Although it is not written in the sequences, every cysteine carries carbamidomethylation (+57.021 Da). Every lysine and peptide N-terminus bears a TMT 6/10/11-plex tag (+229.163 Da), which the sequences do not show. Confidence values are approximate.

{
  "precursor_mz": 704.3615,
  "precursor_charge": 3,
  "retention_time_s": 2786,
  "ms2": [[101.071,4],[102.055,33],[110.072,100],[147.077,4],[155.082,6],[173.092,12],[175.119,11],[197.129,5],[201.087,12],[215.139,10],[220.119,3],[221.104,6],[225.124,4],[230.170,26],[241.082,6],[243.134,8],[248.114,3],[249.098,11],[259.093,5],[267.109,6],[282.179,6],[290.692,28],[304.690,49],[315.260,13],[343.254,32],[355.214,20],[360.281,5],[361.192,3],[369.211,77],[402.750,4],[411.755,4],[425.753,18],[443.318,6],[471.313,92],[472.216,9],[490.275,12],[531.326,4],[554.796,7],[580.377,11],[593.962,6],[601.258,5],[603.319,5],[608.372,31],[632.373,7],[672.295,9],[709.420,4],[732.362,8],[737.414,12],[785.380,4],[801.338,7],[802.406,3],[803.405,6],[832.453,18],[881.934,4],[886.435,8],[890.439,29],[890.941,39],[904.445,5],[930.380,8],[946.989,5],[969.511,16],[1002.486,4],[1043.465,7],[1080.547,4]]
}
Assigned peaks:
mz,ion
101.071,immonium Q
102.055,immonium E
110.072,immonium H
201.087,y2-H2O
215.139,EL-CO internal
225.124,EL-H2O internal
230.170,whole tag
241.082,EE-H2O internal
243.134,EL internal
249.098,HE-H2O internal
259.093,EE internal
267.109,HE internal
304.690,b3++
315.260,a1
343.254,b1
369.211,b4++
425.753,b5++
443.318,a2
471.313,b2
472.216,ERAD internal
490.275,b6++
554.796,b7++
580.377,a3
608.372,b3
709.420,a4
737.414,b4
785.380,y7-H2O
881.934,b13-NH3++
890.439,b13++
890.941,b13++ iso1
946.989,b14++
Candidate peptides:
#1 IQHELEEAEERADIAE - 45%
#2 LQHELEEAEERADIAE - 45%
Leucine and isoleucine cannot be told apart here.
Measured neutral mass: 2110.063 Da

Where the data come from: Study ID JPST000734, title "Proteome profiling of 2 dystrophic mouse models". The origin of the sample is Mus musculus. The sample: strain: C57BL/6 background; material: tibialis anterior muscle; health: mixed: healthy and Duchenne muscular dystrophy models; time: 16 weeks of age; multiplexed genotypes: wild type, mdx, mdx52 (3 mice each); fraction: IEF fraction 35. The digesting enzyme was trypsin. Instrument and fragmentation method: Q Exactive, HCD.